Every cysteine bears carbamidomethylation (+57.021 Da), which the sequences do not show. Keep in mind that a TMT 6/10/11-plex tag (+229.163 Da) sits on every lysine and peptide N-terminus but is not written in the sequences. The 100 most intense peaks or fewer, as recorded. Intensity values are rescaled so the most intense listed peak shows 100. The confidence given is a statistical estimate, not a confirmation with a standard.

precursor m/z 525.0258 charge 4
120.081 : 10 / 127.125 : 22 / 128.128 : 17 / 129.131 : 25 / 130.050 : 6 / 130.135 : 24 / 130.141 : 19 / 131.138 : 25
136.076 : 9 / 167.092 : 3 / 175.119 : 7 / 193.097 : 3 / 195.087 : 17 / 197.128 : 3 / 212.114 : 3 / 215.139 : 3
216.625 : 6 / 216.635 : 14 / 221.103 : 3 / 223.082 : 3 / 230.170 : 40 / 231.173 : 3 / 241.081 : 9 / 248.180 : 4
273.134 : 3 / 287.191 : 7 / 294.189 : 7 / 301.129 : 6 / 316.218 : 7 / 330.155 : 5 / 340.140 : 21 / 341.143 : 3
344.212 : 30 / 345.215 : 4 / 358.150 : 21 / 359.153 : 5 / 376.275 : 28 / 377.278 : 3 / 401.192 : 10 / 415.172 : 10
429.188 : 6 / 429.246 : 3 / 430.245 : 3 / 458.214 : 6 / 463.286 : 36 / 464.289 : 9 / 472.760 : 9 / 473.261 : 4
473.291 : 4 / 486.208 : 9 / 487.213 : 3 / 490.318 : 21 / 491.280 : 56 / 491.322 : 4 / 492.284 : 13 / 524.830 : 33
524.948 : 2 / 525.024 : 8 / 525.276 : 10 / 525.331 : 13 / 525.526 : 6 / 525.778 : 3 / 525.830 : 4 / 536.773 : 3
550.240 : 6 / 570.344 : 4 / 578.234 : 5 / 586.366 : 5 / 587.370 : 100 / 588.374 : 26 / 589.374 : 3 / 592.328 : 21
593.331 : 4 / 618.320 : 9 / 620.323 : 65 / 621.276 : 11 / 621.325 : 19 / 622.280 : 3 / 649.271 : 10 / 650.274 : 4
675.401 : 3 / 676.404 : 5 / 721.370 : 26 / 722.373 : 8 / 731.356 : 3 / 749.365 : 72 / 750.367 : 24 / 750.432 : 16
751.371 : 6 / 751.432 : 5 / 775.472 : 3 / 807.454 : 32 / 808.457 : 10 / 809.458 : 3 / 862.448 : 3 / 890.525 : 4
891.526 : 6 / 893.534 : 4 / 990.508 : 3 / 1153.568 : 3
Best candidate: GGFEEIAGYHGYPNK (confidence 99%)
Elemental formula: C91[13C]8H143N21[15N]2O27
Intensity explained: 80%
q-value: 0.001
Source protein: Hemocyanin type 1 (A0A7R6RYX0)
Position in protein: 2960-2974
Precursor neutral mass: 2096.074 Da
Order not fixed by the main ion series: A7-G8
Peak annotations:
120.081,Imm-F
127.125,reporter
128.128,reporter
129.131,reporter
130.135,reporter
130.141,reporter
131.138,reporter
136.076,Imm-Y
167.092,internal HG-CO
195.087,internal HG
230.170,cleaved tag
231.173,cleaved tag isotope
273.134,internal YH-CO
287.191,b1
294.189,y3++
301.129,internal YH
316.218,a2
344.212,b2
345.215,b2 isotope
358.150,internal GYH
359.153,internal GYH isotope
376.275,y1
377.278,y1 isotope
415.172,internal GYHG
429.188,internal AGYH
463.286,a3
464.289,a3 isotope
472.760,y6++
473.261,y6++ isotope
473.291,y2-NH3
490.318,y2
491.280,b3
491.322,y2 isotope
492.284,b3 isotope
525.024,precursor++++
525.276,precursor++++ isotope
525.526,precursor++++ 2nd isotope
525.778,precursor++++ 3rd isotope
570.344,y3-NH3
587.370,y3
588.374,y3 isotope
589.374,y3 2nd isotope
592.328,a4
593.331,a4 isotope
618.320,y9++
620.323,b4
621.325,b4 isotope
721.370,a5
722.373,a5 isotope
731.356,b5-H2O
749.365,b5
750.367,b5 isotope
750.432,y4
751.371,b5 2nd isotope
751.432,y4 isotope
807.454,y5
808.457,y5 isotope
809.458,y5 2nd isotope
862.448,b6
990.508,b8
1153.568,b9

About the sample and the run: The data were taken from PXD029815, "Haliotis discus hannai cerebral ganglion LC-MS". Source organism: Haliotis discus hannai. Experimental condition: run type: fraction series; material: cerebral ganglion; time of day: 00:00 (group D) and 12:00 (group L) mixed in TMT set. Digestion enzyme: trypsin. Which instrument and fragmentation? LTQ FT and HCD.